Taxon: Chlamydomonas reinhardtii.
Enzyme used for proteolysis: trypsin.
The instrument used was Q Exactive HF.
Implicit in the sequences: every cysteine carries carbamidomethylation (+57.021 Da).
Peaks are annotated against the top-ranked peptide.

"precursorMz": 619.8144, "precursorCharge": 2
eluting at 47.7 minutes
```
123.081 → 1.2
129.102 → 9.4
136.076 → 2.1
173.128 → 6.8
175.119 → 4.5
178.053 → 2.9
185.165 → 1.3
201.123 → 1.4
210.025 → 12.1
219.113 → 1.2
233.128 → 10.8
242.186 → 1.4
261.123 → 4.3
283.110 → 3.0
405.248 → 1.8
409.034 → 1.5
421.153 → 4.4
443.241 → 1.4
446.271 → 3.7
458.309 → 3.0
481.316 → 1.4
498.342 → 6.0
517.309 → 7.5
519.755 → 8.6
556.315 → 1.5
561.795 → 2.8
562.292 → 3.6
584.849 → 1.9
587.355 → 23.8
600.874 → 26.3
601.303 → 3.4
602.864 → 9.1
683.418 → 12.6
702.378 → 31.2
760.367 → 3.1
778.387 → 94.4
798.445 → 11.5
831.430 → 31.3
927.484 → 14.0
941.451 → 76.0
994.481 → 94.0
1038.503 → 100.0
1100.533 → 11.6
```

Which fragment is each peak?
175.119 y1 +R, 446.271 y4 +AIS, 517.309 y5 +A, 778.387 y7 +CT, 941.451 y8 +Y, 1038.503 y9 +P, 519.755 y9^2+, 201.123 b2 +TV, 173.128 a2, 233.128 int PY-28, 261.123 int PY, 421.153 int PYC, 136.076 imm Y

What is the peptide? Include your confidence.
TVPYCTAAISR (prob. 0.99)